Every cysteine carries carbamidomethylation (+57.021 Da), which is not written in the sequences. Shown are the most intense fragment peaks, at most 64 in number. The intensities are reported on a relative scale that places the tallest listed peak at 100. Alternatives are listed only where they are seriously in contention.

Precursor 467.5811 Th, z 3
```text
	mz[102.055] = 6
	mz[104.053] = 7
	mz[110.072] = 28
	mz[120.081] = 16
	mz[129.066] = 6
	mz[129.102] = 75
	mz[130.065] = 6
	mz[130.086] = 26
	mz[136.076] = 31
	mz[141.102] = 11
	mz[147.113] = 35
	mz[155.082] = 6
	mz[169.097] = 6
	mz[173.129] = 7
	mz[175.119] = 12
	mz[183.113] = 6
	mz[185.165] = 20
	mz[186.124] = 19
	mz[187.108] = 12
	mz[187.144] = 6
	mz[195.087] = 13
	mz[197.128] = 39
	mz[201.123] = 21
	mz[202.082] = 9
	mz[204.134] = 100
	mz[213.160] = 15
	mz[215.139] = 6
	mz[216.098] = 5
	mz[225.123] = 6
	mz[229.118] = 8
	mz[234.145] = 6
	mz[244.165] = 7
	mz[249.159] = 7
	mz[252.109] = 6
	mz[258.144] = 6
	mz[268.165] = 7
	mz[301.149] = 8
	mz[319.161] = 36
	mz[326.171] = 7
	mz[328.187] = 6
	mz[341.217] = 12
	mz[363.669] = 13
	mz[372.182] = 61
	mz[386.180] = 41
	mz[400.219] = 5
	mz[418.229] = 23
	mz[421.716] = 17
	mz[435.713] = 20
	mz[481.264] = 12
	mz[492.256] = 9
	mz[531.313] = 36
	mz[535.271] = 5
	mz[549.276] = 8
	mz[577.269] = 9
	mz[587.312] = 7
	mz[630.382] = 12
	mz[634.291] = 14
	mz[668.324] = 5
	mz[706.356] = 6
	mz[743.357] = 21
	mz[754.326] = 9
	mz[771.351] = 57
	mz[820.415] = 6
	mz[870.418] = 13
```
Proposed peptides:
* [Gln->pyro-Glu]-QLTNHGHVLVDGK | 0.99
Mods: cyclisation to pyroglutamate on the N-terminus
Intensity explained: 70%
Identified fragments: 147.11 y1+; 204.13 y2+; 319.16 y3+; 418.23 y4+; 531.31 y5+; 630.38 y6+; 481.26 y9++; 225.12 b2+; 326.17 b3+; 577.27 b5+; 634.29 b6+; 771.35 b7+; 386.18 b7++; 870.42 b8+; 435.71 b8++; 492.26 b9++; 129.10 y1-H2O+; 130.09 y1-NH3+; 186.12 y2-H2O+; 187.11 y2-NH3+; 301.15 y3-H2O+; 400.22 y4-H2O+; 754.33 b7-NH3+; 197.13 a2+; 549.28 a5+; 743.36 a7+; 185.17 VL-CO internal; 187.14 LT-CO internal; 195.09 HG internal; 213.16 VL internal; 215.14 LT internal; 216.10 TN internal; 252.11 NH internal; 328.19 LVD internal; 110.07 imm(H)

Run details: Recorded for this sample: organism: microbial mat metagenome (Epsilon- and Gammaproteobacteria); material: filamentous microbial biofilm; setting: shallow-water marine gas vent, about 3 m depth; extract: total protein, Laemmli buffer and urea, in-gel trypsin digest; method: label-free nanoLC-MS/MS, C18, Q Exactive HF, data-dependent acquisition. The digestion used trypsin.